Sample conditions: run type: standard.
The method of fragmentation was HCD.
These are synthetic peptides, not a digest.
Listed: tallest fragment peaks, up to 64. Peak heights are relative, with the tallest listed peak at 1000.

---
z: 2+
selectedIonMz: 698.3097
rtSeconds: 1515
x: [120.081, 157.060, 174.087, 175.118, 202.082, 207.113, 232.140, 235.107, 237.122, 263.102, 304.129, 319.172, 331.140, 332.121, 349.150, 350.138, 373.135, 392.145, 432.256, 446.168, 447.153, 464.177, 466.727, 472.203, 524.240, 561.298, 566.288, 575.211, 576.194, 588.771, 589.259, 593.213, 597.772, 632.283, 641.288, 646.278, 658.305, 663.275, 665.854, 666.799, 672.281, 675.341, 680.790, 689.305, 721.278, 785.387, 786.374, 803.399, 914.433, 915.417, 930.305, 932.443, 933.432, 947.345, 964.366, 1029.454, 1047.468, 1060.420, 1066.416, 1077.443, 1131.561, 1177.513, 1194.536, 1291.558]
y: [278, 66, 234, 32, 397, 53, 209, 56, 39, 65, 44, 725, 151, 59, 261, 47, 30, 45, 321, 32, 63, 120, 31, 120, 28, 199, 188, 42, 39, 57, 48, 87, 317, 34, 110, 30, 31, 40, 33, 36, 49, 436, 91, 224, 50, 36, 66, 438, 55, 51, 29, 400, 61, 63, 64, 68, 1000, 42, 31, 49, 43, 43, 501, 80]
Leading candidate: NSFDEQNEISGR (0.99)
Molecular formula: C56H86N18O24
Theoretical neutral mass: 1394.6062 Da
Share of listed intensity explained: 87%
Peak assignments: 175.118 y1 +R, 232.140 y2 +G, 319.172 y3 +S, 432.256 y4 +I, 561.298 y5 +E, 675.341 y6 +N, 803.399 y7 +Q, 932.443 y8 +E, 466.727 y8^2+, 1047.468 y9 +D, 524.240 y9^2+, 1194.536 y10 +F, 597.772 y10^2+, 641.288 y11^2+ +S, 202.082 b2 +NS, 349.150 b3 +F, 464.177 b4 +D, 721.278 b6 +EQ, 964.366 b8 +NE, 1077.443 b9 +I, 785.387 y7-18, 786.374 y7-17, 914.433 y8-18, 915.417 y8-17, 1029.454 y9-18, 1177.513 y10-17, 588.771 y10-18^2+, 589.259 y10-17^2+, 632.283 y11-18^2+, 331.140 b3-18, 332.121 b3-17, 446.168 b4-18, 447.153 b4-17, 575.211 b5-18, 576.194 b5-17, 947.345 b8-17, 1060.420 b9-17, 174.087 a2, 689.305 precursor-18^2+, 207.113 int. SF-28, 235.107 int. SF, 263.102 int. FD, 373.135 int. DEQ, 392.145 int. FDE, 120.081 imm(F)